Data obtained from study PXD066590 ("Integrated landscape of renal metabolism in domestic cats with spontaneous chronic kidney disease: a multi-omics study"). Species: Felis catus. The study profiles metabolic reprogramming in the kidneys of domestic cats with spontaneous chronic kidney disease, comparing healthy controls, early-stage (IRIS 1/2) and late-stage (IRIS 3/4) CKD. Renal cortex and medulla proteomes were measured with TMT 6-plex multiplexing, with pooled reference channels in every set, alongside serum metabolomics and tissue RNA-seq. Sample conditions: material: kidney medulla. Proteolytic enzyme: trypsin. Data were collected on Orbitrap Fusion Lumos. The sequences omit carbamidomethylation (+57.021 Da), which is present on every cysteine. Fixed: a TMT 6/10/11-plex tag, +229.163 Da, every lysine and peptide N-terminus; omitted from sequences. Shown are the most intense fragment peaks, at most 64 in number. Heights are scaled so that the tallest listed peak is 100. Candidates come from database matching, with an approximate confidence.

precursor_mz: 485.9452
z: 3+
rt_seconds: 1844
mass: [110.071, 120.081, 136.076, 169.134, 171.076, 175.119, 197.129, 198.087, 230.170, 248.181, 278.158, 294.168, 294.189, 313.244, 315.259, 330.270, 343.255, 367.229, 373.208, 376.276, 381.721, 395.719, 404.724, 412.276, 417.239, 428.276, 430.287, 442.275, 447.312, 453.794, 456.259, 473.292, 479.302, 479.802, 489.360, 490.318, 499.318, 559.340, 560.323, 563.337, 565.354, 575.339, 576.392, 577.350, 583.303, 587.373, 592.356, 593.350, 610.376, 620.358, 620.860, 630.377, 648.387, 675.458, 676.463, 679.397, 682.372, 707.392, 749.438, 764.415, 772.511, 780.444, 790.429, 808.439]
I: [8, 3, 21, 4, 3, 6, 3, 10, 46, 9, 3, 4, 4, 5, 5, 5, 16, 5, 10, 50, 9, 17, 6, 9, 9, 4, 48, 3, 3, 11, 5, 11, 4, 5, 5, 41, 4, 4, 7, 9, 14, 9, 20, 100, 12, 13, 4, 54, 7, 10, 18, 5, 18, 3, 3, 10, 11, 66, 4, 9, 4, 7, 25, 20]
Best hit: LSYNTASNK
Estimated probability: 0.99
PTMs: only the fixed ones; Monoisotopic mass: 1454.8135 Da; Precursor mass error: +0.2 ppm; Share of listed intensity explained: 67%; Backbone bonds with an ion: 8 of 8; Organism: Felis catus; Order not fixed by the main ion series: none
Matched peaks:
* 376.276 = y1
* 490.318 = y2
* 577.350 = y3
* 648.387 = y4
* 749.438 = y5
* 343.255 = b1
* 430.287 = b2
* 593.350 = b3
* 707.392 = b4
* 808.439 = b5
* 473.292 = y2-NH3
* 559.340 = y3-H2O
* 560.323 = y3-NH3
* 630.377 = y4-H2O
* 412.276 = b2-H2O
* 575.339 = b3-H2O
* 790.429 = b5-H2O
* 315.259 = a1
* 565.354 = a3
* 679.397 = a4
* 780.444 = a5
* 136.076 = immonium Y
* 230.170 = tag ion